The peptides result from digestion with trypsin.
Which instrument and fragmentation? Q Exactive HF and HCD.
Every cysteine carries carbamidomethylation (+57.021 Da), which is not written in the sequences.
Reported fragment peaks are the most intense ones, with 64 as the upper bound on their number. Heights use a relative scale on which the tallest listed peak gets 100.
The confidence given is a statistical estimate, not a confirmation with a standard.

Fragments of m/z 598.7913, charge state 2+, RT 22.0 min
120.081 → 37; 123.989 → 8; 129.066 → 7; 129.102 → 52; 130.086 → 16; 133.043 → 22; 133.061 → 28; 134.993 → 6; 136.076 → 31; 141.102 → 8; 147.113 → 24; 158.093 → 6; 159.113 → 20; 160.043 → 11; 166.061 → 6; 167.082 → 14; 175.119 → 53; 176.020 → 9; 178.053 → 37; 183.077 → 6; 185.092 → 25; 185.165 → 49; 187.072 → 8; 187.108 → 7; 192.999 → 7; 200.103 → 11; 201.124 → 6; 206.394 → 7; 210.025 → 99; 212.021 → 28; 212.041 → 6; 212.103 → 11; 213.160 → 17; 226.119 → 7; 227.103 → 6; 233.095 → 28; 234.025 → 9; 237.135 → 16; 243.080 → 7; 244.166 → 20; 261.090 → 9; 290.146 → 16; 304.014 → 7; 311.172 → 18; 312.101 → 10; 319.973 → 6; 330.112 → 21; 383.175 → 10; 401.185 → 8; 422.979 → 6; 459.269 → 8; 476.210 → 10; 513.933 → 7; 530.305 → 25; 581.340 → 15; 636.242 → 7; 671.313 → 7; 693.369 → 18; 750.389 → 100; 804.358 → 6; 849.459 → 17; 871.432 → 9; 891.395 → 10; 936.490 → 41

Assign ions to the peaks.
750.389 (y7); 175.119 (y1); 936.490 (y9); 136.076 (Imm-Y); 233.095 (a2); 530.305 (y5); 330.112 (b3-H2O); 693.369 (y6); 849.459 (y8); 261.090 (b2); 459.269 (y4); 243.080 (b2-H2O); 158.093 (y1-NH3)

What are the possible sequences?
EMSVGYANGIR
Certainty: 99%
Competing matches: none close

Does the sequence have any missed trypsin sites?
The peptide contains none.

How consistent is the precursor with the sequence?
Calculated m/z 598.7901 implies an error of +2.1 ppm.

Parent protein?
Pyruvate dehydrogenase phosphatase regulatory subunit, mitochondrial (PDPR, Q8NCN5), residues 655 to 665.